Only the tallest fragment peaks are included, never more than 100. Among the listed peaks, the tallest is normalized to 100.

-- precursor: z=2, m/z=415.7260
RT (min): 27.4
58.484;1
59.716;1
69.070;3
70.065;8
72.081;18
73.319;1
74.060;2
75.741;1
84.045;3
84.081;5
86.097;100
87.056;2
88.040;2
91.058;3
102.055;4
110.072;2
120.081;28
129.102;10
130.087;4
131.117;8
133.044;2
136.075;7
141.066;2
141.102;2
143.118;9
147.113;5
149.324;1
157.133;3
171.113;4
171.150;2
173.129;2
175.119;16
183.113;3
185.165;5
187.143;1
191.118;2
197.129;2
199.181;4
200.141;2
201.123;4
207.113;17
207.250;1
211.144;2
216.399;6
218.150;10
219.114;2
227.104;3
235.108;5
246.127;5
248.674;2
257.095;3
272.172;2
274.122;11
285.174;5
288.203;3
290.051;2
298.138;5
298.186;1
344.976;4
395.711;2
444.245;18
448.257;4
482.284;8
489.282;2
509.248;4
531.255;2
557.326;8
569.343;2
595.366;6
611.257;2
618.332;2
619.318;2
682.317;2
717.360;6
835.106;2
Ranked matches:
1) IC[Carbamidomethyl]LPEAK | 0.98
Calculated monoisotopic mass: 829.4368 Da; Error: +0.8 ppm; Intensity explained: 48%; Backbone bonds with an ion: 5 of 6; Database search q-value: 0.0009; Residues the ladder does not order: P4-E5
Fragment assignments:
147.113	y1
218.150	y2
444.245	y4
557.326	y5
717.360	y6
274.122	b2
129.102	y1-H2O
130.087	y1-NH3
200.141	y2-H2O
201.123	y2-NH3
246.127	a2
211.144	int(LP)
227.104	int(PE)
298.138	int(PEA)
70.065	imm(P)
84.045	imm(E-H2O)
84.081	imm(K-NH3)
86.097	imm(L/I)
102.055	imm(E)
133.044	imm(C(cam))

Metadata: The proteins underwent trypsin digestion. Spectra were acquired on Q Exactive HF.